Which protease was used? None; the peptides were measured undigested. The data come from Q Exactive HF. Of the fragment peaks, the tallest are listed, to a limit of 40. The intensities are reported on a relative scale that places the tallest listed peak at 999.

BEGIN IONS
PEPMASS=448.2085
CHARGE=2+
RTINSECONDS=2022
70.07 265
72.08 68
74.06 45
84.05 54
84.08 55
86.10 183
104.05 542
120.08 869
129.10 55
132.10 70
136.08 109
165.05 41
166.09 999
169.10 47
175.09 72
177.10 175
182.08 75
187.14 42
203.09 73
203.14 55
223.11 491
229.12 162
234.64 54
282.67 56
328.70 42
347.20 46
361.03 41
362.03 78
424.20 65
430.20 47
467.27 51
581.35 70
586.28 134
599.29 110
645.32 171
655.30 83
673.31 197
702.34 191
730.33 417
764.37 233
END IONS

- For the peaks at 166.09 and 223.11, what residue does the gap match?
  Between the peaks lies a gap of 57.02, matching glycine (G), for which the residue mass is 57.02.

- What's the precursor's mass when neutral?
  Using (m/z − 1.00728) × 2, the mass is 894.402 Da.

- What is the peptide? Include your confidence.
  MPRGSGSGF
Estimated confidence: 99%

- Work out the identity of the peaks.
  Imm-P 70.07 | Imm-M 104.05 | Imm-F 120.08 | y1 166.09 | y2 223.11 | b6 586.28 | a7 645.32 | b7-H2O 655.30 | b7 673.31 | a8 702.34 | b8 730.33 | y8 764.37

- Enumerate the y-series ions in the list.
  y1, y2 and y8.

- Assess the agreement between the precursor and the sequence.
  The calculated m/z comes out at 448.2082, for an error of +0.7 ppm.

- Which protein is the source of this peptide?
  SAFB-like transcription modulator (SLTM, Q9NWH9), residues 1015 to 1023.

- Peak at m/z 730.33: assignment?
  m/z 730.33, ion b8, the first 8 residues (MPRGSGSG), charge 1+.